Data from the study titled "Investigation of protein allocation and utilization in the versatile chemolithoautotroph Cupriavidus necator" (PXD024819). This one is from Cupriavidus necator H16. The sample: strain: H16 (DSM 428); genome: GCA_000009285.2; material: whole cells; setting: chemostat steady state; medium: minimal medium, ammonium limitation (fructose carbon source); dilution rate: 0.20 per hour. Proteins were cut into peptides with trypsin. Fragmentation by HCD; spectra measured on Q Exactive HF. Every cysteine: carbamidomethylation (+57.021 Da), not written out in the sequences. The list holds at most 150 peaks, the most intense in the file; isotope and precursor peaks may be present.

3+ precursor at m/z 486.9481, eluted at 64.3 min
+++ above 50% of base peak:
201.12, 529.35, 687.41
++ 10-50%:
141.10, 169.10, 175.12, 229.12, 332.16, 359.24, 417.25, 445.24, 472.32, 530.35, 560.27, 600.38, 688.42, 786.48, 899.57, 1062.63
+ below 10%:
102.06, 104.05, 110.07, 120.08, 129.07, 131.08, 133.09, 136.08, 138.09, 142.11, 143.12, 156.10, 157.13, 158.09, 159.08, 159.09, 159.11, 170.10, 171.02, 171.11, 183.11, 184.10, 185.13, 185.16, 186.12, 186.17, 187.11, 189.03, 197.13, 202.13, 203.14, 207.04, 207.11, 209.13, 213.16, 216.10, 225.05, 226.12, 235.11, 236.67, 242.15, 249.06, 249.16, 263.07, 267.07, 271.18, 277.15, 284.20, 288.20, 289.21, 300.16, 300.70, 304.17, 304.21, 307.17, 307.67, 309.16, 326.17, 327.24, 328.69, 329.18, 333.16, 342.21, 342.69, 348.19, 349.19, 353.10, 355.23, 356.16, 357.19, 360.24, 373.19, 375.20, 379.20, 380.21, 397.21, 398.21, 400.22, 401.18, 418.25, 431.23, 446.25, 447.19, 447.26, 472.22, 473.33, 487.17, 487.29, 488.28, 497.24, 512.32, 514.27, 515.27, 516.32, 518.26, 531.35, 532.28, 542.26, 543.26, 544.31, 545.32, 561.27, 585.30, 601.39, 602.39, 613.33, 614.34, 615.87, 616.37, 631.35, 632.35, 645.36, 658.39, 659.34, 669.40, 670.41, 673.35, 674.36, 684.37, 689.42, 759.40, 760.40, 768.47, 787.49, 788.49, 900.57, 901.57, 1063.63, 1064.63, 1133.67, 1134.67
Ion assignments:
129.07  internal AG
131.08  internal SA-CO
136.08  Y immonium
141.10  internal PA-CO
142.11  internal PA-CO isotope
143.12  internal GL-CO
157.13  internal LA-CO
158.09  y1-NH3+
159.08  internal SA
159.11  internal VS-CO
169.10  internal PA
170.10  internal PA isotope
171.11  internal GL
175.12  y1+
185.13  internal LA
185.16  internal IV-CO
186.17  internal IV-CO isotope
187.11  internal VS
201.12  a2+
202.13  a2+ isotope
207.11  internal AY-CO
213.16  internal IV
216.10  internal SAG
229.12  b2+
235.11  internal AY
236.67  y4++
242.15  internal AGL
249.16  internal YI-CO
271.18  y2-NH3+
277.15  internal YI
288.20  y2+
289.21  y2+ isotope
300.70  y6++
326.17  b3+
329.18  internal SAGL
332.16  internal PAY
333.16  internal PAY isotope
342.21  y3-NH3+
348.19  internal AYI
355.23  internal GLAL
359.24  y3+
360.24  y3+ isotope
379.20  b4-H2O+
397.21  b4+
398.21  b4+ isotope
445.24  internal LPAY
446.25  internal LPAY isotope
447.26  internal AYIV
472.32  y4+
473.33  y4+ isotope
512.32  y5-NH3+
529.35  y5+
530.35  y5+ isotope
531.35  y5+ 2nd isotope
532.28  a5+
542.26  b5-H2O+
543.26  b5-H2O+ isotope
544.31  internal PAYIV
545.32  internal PAYIV isotope
560.27  b5+
561.27  b5+ isotope
600.38  y6+
601.39  y6+ isotope
602.39  y6+ 2nd isotope
615.87  y12++
616.37  y12++ isotope
631.35  internal PAYIVS
632.35  internal PAYIVS isotope
645.36  a6+
669.40  y7-H2O+
670.41  y7-H2O+ isotope
673.35  b6+
674.36  b6+ isotope
687.41  y7+
688.42  y7+ isotope
689.42  y7+ 2nd isotope
768.47  y8-H2O+
786.48  y8+
787.49  y8+ isotope
788.49  y8+ 2nd isotope
899.57  y9+
900.57  y9+ isotope
901.57  y9+ 2nd isotope
1062.63  y10+
1063.63  y10+ isotope
1064.63  y10+ 2nd isotope
1133.67  y11+
1134.67  y11+ isotope
Assignment: DLPAYIVSAGLALR (very high)
Precursor error: -1.2 ppm; Share of listed intensity explained: 85%; Bond coverage: 12 of 13; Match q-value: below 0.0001; Protein: Type IV pilus assembly protein PilM (pilM, A0AAE6DI99); Protein positions: 345-358; Neutral mass: 1457.822 Da; Stretches of unproven order: D1-L2